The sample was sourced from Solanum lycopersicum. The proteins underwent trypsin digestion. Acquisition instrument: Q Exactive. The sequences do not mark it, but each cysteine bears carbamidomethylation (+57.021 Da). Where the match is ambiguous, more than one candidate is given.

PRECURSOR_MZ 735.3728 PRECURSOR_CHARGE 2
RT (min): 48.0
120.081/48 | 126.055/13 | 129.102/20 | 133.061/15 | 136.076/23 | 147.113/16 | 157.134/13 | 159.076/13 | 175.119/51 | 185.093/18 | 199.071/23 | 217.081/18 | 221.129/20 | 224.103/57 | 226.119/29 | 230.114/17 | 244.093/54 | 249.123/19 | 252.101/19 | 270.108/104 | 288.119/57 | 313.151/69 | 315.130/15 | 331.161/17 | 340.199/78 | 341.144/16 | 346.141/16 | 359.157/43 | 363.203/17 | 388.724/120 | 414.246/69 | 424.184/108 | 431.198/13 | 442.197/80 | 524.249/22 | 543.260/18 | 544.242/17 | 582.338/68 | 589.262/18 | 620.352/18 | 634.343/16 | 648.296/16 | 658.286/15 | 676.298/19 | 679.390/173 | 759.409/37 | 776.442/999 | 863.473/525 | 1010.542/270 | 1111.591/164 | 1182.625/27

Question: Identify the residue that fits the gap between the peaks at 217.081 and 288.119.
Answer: Subtraction gives 71.038, which matches the residue mass of alanine (A) (71.037).

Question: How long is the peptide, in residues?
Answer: The peptide has 15 residues.

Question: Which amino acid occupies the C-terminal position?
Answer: Arginine, i.e. R.

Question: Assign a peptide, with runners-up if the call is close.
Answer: ESAATFSPPPAPAAR
Chance of being right: 0.99

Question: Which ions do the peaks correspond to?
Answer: y(1) (175.12) | y(4) (414.25) | y(6) (582.34) | y(7) (679.39) | y(7)++ (340.20) | y(8) (776.44) | y(8)++ (388.72) | y(9) (863.47) | y(10) (1010.54) | y(11) (1111.59) | y(12) (1182.63) | b(2) (217.08) | b(3) (288.12) | b(4) (359.16) | y(8)-NH3 (759.41) | b(2)-H2O (199.07) | b(3)-H2O (270.11) | b(4)-H2O (341.14) | b(5)-H2O (442.20) | b(6)-H2O (589.26) | b(7)-H2O (676.30) | a(4) (331.16) | int. SA (159.08) | int. SP (185.09) | int. TF-CO (221.13) | int. SAA (230.11) | int. TF (249.12) | int. PPPA (363.20) | immonium F (120.08)